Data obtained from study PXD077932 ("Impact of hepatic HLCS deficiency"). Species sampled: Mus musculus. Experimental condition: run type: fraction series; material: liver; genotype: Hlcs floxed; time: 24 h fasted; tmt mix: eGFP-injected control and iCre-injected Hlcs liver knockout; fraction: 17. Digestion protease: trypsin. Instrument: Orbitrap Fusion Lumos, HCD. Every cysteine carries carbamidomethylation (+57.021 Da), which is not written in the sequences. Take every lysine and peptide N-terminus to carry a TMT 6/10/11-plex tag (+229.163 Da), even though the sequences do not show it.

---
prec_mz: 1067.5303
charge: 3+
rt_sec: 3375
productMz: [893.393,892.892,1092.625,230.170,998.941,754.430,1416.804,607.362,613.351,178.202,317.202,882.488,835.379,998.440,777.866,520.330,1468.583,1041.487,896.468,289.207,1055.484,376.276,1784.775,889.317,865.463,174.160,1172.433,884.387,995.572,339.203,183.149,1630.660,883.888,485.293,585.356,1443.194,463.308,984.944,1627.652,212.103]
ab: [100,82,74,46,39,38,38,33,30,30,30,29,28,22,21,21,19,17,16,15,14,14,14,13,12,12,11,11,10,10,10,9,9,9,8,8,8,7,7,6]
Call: SPAQPADREEEDDDPNLPIQFSGSK (prob. 99%)
Modifications: only the fixed ones | Elemental formula: C131[13C]8H216N34[15N]2O50 | Precursor error: +0.5 ppm | Bond coverage: 16 of 24 | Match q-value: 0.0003 | Source protein: Ubiquinol-cytochrome c reductase complex assembly factor 4 (Uqcc4, Q6RUT7) | Organism: Mus musculus | Observed mass: 3199.569 Da | Order not fixed by the main ion series: P2-A3, P5-D7, R8-D12, P15-N16
Marked peaks:
int(PN): 212.103
intact tag: 230.170
a1: 289.207
b1: 317.202
int(PIQ): 339.203
y1: 376.276
y2: 463.308
b3: 485.293
y3: 520.330
a4: 585.356
y4: 607.362
b4: 613.351
y5: 754.430
b12^2: 777.866
b13^2: 835.379
y6-NH3: 865.463
y6: 882.488
b14-H2O^2: 883.888
b14-NH3^2: 884.387
b14^2: 892.892
b14^2 iso1: 893.393
b7: 896.468
y7: 995.572
b16^2: 998.440
b16^2 iso1: 998.941
y8: 1092.625
y11: 1416.804
b14: 1784.775